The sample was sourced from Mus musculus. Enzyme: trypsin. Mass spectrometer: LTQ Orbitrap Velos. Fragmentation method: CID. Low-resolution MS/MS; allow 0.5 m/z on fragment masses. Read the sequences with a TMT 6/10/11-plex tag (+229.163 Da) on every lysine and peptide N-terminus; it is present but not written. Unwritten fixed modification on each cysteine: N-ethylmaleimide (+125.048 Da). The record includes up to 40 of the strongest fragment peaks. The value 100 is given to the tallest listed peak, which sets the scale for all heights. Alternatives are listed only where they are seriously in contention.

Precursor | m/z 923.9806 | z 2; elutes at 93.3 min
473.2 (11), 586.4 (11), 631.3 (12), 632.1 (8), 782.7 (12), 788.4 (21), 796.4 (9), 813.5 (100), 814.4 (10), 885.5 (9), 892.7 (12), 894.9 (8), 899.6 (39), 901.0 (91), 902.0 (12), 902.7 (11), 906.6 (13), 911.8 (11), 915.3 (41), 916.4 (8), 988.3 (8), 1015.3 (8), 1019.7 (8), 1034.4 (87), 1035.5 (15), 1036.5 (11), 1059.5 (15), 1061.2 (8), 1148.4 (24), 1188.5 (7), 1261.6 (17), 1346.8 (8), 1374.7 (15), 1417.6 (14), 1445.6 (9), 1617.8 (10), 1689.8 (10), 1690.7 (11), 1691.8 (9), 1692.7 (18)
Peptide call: SLNS[Formyl]EMDNILANLR
Probability: 0.80
Other possibilities: S[Formyl]LNSEMDNILANLR (0.10)
The fragments leave the site open.
Protein: Trifunctional enzyme subunit alpha, mitochondrial (Hadha, Q8BMS1) | Organism: Mus musculus
Assigned peaks (top candidate):
mz,ion
473.2,y4
586.4,y5
813.5,y7
1059.5,y9
1188.5,y10
1417.6,y12
788.4,b5
1034.4,b7
1148.4,b8
1261.6,b9
1374.7,b10
1445.6,b11
796.4,y7-NH3
631.3,a4
915.3,precursor-H2O(2+)
814.4,y7 13C
1035.5,b7 13C